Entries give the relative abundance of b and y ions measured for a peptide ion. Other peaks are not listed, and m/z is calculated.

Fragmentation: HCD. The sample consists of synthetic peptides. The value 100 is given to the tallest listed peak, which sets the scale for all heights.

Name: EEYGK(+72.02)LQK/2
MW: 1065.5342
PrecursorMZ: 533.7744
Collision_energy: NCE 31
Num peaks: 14
147.113 100 y1+
259.092 26 b2+
275.171 37 y2+
323.200 4 y5++
340.150 4 b5++
388.255 36 y3+
404.732 35 y6++
422.156 1 b3+
588.372 19 y4+
645.393 75 y5+
679.293 2 b5+
792.377 2 b6+
808.456 64 y6+
937.499 7 y7+

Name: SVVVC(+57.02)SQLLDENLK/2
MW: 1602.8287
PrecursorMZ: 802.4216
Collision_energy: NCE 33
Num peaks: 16
147.113 33 y1+
187.108 100 b2+
260.197 18 y2+
286.176 76 b3+
374.240 23 y3+
385.245 16 b4+
503.282 22 y4+
530.288 11 y9++
618.309 46 y5+
731.393 39 y6+
844.477 31 y7+
972.536 7 y8+
1059.568 67 y9+
1219.599 79 y10+
1318.667 50 y11+
1417.736 13 y12+

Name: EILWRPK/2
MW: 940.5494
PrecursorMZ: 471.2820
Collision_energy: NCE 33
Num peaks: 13
147.113 4 y1+
243.134 17 b2+
244.166 12 y2+
293.677 4 y4++
350.219 16 y5++
356.218 1 b3+
400.267 28 y3+
406.761 1 y6++
586.346 87 y4+
698.398 3 b5+
699.430 100 y5+
795.451 2 b6+
812.514 3 y6+

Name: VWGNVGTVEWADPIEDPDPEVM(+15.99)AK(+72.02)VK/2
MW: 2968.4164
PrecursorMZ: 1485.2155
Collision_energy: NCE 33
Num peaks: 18
147.113 5 y1+
246.181 6 y2+
286.155 25 b2+
343.176 5 b3+
446.297 18 y3+
457.219 31 b4+
517.334 17 y4+
556.288 20 b5+
664.370 23 y5+
714.357 8 b7+
763.438 7 y6+
813.425 9 b8+
989.534 100 y8+
1104.561 7 y9+
1201.613 65 y10+
1316.640 15 y11+
1445.683 7 y12+
1655.820 30 y14+

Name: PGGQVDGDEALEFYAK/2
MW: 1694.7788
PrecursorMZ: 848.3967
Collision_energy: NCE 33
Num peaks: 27
147.113 36 y1+
155.081 27 b2+
212.103 35 b3+
218.150 39 y2+
340.162 100 b4+
381.213 27 y3+
439.230 29 b5+
528.282 38 y4+
554.257 35 b6+
657.324 25 y5+
726.305 15 b8+
770.408 12 y6+
771.360 5 y14++
841.445 17 y7+
855.348 11 b9+
926.385 24 b10+
970.488 16 y8+
1039.469 10 b11+
1085.515 7 y9+
1142.536 33 y10+
1168.512 23 b12+
1257.563 48 y11+
1315.580 9 b13+
1356.632 16 y12+
1484.690 54 y13+
1541.712 7 y14+
1598.733 7 y15+

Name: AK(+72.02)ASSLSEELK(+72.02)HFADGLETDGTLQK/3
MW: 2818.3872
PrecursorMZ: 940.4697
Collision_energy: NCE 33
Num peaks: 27
147.113 14 y1+
272.160 100 b2+
275.171 17 y2+
343.198 45 b3+
359.193 10 b7++
388.255 14 y3+
430.230 5 b4+
546.325 36 y5+
661.352 10 y6+
762.399 14 y7+
766.373 10 y14++
866.431 5 y15++
891.442 15 y8+
922.973 5 y16++
1004.526 7 y9+
1052.016 6 y18++
1061.547 34 y10+
1095.532 11 y19++
1152.074 11 y20++
1176.574 20 y11+
1195.590 13 y21++
1239.106 16 y22++
1247.611 27 y12+
1274.624 35 y23++
1394.680 31 y13+
1531.739 29 y14+
1731.855 6 y15+

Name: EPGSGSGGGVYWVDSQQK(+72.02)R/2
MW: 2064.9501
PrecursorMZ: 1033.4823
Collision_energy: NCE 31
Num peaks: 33
175.119 28 y1+
227.103 4 b2+
284.124 1 b3+
371.156 4 b4+
375.235 15 y2+
428.178 1 b5+
503.294 23 y3+
515.210 3 b6+
572.231 3 b7+
629.253 5 b8+
631.352 8 y4+
686.274 6 b9+
718.384 40 y5+
719.360 2 y11++
776.381 1 y13++
785.342 11 b10+
833.411 100 y6+
891.924 1 y16++
920.435 8 y17++
932.480 65 y7+
948.406 4 b11+
968.961 20 y18++
1118.559 87 y8+
1233.553 7 b13+
1281.622 78 y9+
1348.580 2 b14+
1380.691 9 y10+
1437.712 5 y11+
1494.734 9 y12+
1551.755 11 y13+
1638.787 5 y14+
1695.808 7 y15+
1839.862 2 y17+